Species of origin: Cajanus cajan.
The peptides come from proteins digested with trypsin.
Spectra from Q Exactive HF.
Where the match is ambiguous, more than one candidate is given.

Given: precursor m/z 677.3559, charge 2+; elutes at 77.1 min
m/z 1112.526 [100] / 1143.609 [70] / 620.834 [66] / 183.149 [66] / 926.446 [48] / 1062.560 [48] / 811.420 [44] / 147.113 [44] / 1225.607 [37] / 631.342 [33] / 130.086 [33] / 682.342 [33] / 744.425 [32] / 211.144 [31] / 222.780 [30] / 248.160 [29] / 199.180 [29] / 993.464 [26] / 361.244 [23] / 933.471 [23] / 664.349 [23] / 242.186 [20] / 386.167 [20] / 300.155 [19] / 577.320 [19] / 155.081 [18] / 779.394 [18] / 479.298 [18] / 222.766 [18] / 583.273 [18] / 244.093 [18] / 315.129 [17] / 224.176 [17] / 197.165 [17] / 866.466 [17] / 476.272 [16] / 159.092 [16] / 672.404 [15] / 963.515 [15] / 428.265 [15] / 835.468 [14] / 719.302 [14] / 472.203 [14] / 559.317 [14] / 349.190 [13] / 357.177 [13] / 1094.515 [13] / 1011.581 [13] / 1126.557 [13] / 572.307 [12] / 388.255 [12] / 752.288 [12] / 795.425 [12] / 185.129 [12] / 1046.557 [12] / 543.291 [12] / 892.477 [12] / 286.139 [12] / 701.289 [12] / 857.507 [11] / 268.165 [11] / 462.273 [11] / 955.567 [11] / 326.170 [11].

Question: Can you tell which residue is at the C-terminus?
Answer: Lysine, written K.

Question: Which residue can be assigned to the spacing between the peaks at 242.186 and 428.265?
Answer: Here the gap is 186.079, a match for tryptophan (W) with its residue mass of 186.079.

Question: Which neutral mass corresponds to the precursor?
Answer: Take the m/z, subtract 1.00728, multiply what remains by 2, and you get 1352.697 Da.

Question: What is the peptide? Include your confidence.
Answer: KLWDFSTDLTK (prob. 0.99)

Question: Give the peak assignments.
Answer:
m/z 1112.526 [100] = y9 / 1143.609 [70] = none / 620.834 [66] = none / 183.149 [66] = none / 926.446 [48] = y8 / 1062.560 [48] = none / 811.420 [44] = y7 / 147.113 [44] = y1 / 1225.607 [37] = y10 / 631.342 [33] = none / 130.086 [33] = y1-NH3 / 682.342 [33] = none / 744.425 [32] = none / 211.144 [31] = none / 222.780 [30] = none / 248.160 [29] = y2 / 199.180 [29] = none / 993.464 [26] = b8 / 361.244 [23] = y3 / 933.471 [23] = none / 664.349 [23] = y6 / 242.186 [20] = b2 / 386.167 [20] = none / 300.155 [19] = none / 577.320 [19] = y5 / 155.081 [18] = none / 779.394 [18] = none / 479.298 [18] = none / 222.766 [18] = none / 583.273 [18] = none / 244.093 [18] = none / 315.129 [17] = none / 224.176 [17] = b2-H2O / 197.165 [17] = none / 866.466 [17] = none / 476.272 [16] = y4 / 159.092 [16] = immonium W / 672.404 [15] = none / 963.515 [15] = none / 428.265 [15] = b3 / 835.468 [14] = none / 719.302 [14] = none / 472.203 [14] = none / 559.317 [14] = none / 349.190 [13] = none / 357.177 [13] = none / 1094.515 [13] = y9-H2O / 1011.581 [13] = none / 1126.557 [13] = none / 572.307 [12] = none / 388.255 [12] = none / 752.288 [12] = none / 795.425 [12] = none / 185.129 [12] = none / 1046.557 [12] = none / 543.291 [12] = b4 / 892.477 [12] = none / 286.139 [12] = none / 701.289 [12] = none / 857.507 [11] = none / 268.165 [11] = none / 462.273 [11] = none / 955.567 [11] = none / 326.170 [11] = none.
Probable co-eluting peptide: LPPIDEQVIAMK, 2+, precursor 677.38. Ions: b2 at 211.144; y3 at 349.190; y4 at 462.273; b8 at 892.477; y8 at 933.471; y9 at 1046.557; y10 at 1143.609